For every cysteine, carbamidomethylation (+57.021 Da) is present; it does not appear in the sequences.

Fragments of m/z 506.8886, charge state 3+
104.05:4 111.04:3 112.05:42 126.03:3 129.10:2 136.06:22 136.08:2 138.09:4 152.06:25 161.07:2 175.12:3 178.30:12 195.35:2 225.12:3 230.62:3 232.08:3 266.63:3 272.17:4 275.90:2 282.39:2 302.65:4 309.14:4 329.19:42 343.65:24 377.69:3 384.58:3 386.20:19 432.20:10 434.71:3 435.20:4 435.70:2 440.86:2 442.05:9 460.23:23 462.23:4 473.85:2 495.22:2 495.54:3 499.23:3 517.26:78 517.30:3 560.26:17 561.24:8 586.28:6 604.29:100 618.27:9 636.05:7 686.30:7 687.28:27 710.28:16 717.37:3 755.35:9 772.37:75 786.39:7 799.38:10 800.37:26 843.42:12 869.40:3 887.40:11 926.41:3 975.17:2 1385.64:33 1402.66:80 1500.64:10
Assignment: QPSHQGS(ph)ISGMGPR [very strong, 99%]
Modifications: phosphorylation on S7
Calculated mass: 1517.6446 Da
Mass error: -0.4 ppm
Matched intensity: 41%
Protein's organism: Exaiptasia diaphana
Order not shown by the fragments: Q1-S7
Assignments:
immonium M	104.05
y1+	175.12
y4++	230.62
y2+	272.17
y6++	302.65
b6-H2O++	309.14
y3+	329.19
b4-H2O+	432.20
y4+	460.23
y5+	517.26
b5-H2O+	560.26
b5-NH3+	561.24
y6-H2O+	586.28
y6+	604.29
b6-NH3+	618.27
y13-NH3++	687.28
y7+	717.37
y8-H3PO4+	786.39
y9-H3PO4+	843.42

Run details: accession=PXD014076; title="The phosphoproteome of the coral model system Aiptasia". In terms of species, the sample is from Exaiptasia diaphana. Recorded for this sample: material: whole anemones; extract: TiO2 phosphopeptide enrichment after high pH fractionation. Enzyme used for proteolysis: trypsin. Note that fragments of known charge are reported as if singly charged.